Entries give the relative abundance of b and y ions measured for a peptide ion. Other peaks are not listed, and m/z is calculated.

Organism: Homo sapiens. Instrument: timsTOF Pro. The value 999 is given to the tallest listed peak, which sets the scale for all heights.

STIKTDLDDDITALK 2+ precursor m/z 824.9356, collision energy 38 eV
260.197 512 y2
331.234 418 y3
430.266 948 b4
432.282 504 y4
531.314 999 b5
545.366 589 y5
646.341 487 b6
660.393 265 y6
759.425 77 b7
775.420 504 y7
890.447 410 y8
989.479 546 b9
1003.531 470 y9
1104.505 546 b10
1118.558 461 y10
1219.605 162 y11

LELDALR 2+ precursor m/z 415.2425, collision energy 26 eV
288.203 476 y2
359.240 999 y3
474.267 268 y4
587.351 738 y5
716.394 327 y6

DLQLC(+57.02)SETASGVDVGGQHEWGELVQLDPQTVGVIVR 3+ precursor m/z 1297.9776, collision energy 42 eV
357.177 889 b3
387.271 669 y3
470.261 568 b4
486.340 999 y4
543.361 541 y5
630.292 541 b5
642.430 678 y6
717.324 412 b6
743.477 706 y7
846.366 495 b7
947.414 559 b8
968.589 632 y9
1018.451 724 b9
1083.616 779 y10
1085.479 486 b20^2+
1178.511 788 b22^2+
1180.621 284 y21^2+
1196.700 541 y11
1261.573 907 b12
1284.587 779 b24^2+
1316.180 669 y24^2+
1324.758 348 y12
1348.616 834 b25^2+
1394.225 486 y26^2+
1423.827 211 y13
1437.741 339 y27^2+
1589.711 82 b16
1675.286 412 b31^2+

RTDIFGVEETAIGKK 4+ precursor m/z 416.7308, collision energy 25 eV
332.229 856 y3
373.183 999 b3
445.313 121 y4
486.267 922 b4
516.350 834 y5
617.398 472 y6
690.357 845 b6

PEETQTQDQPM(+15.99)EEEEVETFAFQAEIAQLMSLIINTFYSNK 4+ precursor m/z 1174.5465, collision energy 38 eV
348.188 468 y3
457.193 477 b4
511.251 639 y4
585.251 360 b5
606.835 999 y10^2+
814.358 648 b7
873.410 342 y7
929.385 792 b8
986.494 549 y8
1057.443 729 b9

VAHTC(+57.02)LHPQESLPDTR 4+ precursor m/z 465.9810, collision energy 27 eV
244.627 565 y4^2+
276.167 291 y2
308.172 657 b3
391.194 457 y3
410.200 554 b7^2+
473.235 742 y8^2+
488.246 999 y4
522.756 342 b9^2+
569.250 320 b5
587.277 337 b10^2+
630.793 422 b11^2+
682.334 240 b6
688.362 411 y6
817.405 143 y7
819.393 308 b7

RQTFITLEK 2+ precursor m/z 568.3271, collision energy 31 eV
276.155 760 y2
285.167 432 b2
386.215 470 b3
389.239 999 y3
490.287 464 y4
533.283 232 b4
646.367 728 b5
747.415 754 b6
750.440 670 y6
851.487 303 y7
860.499 142 b7
979.546 516 y8
989.541 716 b8

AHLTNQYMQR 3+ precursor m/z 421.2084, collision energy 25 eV
322.187 660 b3
434.218 999 y3
537.278 616 b5
544.253 321 b9^2+
597.281 384 y4

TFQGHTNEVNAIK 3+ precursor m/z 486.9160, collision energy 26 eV
260.197 349 y2
331.234 338 y3
445.277 370 y4
507.736 380 b9^2+
513.272 449 y9^2+
541.783 476 y10^2+
544.345 222 y5
571.262 396 b5
605.812 999 y11^2+
672.310 259 b6
673.388 449 y6
679.347 587 y12^2+
787.431 491 y7
888.479 349 y8
915.396 280 b8
1014.464 428 b9
1082.559 227 y10

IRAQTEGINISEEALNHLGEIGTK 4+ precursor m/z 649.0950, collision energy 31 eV
305.182 341 y3
378.704 31 b7^2+
418.266 539 y4
427.740 338 y8^2+
469.288 223 b4
492.267 626 b9^2+
541.304 188 y10^2+
547.309 265 y5
548.809 268 b10^2+
570.336 198 b5
576.822 372 y11^2+
592.325 289 b11^2+
604.330 181 y6
641.344 414 y12^2+
699.378 233 b6
705.865 327 y13^2+
717.414 216 y7
749.381 651 y14^2+
756.400 999 b7
805.923 366 y15^2+
854.473 268 y8
862.944 195 y16^2+
869.484 157 b8
870.450 143 b16^2+
947.997 219 y18^2+
968.516 73 y9
983.527 240 b9
1081.600 80 y10
1152.637 171 y11
1281.680 271 y12

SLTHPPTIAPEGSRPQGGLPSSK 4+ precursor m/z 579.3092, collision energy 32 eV
234.145 534 y2
418.230 773 y4
439.230 354 b4
508.282 569 b10^2+
536.283 168 b5
557.304 407 y11^2+
585.815 488 y12^2+
633.336 285 b6
645.357 674 y7
650.336 726 y13^2+
698.863 784 y14^2+
734.381 999 y15^2+
734.383 587 b7
847.467 203 b8
870.468 604 y9
918.504 366 b9
938.500 563 y19^2+
1170.623 627 y12

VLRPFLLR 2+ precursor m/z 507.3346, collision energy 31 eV
288.203 368 y2
369.261 616 b3
401.287 593 y3
548.355 488 y4
613.382 781 b5
645.408 864 y5
726.466 999 b6
839.550 173 b7

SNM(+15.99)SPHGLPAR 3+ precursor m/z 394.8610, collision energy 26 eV
246.156 380 y2
325.690 733 y6^2+
343.209 247 y3
349.118 353 b3
374.217 454 y7^2+
417.733 999 y8^2+
456.293 472 y4
491.250 435 y9^2+
513.314 843 y5
650.373 238 y6
747.426 477 y7
834.458 92 y8